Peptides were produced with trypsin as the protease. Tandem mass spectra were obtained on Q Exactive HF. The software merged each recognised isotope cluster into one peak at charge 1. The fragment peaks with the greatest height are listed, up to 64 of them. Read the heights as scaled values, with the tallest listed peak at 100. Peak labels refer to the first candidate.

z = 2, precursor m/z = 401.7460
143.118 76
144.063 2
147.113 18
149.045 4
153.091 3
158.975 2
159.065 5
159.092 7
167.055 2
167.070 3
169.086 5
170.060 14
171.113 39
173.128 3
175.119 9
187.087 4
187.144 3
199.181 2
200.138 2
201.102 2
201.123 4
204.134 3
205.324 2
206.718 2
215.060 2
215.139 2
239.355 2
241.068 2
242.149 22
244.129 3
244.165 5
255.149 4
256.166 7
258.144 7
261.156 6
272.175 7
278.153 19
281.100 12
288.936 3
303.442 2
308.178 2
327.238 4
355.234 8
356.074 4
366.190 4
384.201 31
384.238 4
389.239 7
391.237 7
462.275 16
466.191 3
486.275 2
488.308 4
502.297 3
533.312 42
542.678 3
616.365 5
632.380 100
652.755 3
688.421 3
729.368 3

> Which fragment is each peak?
  147.11 y1 +K
  278.15 y2 +M
  391.24 y3 +L
  462.28 y4 +A
  533.31 y5 +A
  632.38 y6 +V
  171.11 b2 +AV
  308.18 y6-NH3^2
  143.12 a2
  242.15 VAA internal
  256.17 AAL internal
  355.23 VAAL internal

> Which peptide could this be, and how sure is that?
AVVAALMK
Estimated probability: 99%

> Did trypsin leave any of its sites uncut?
Missed cleavages: none.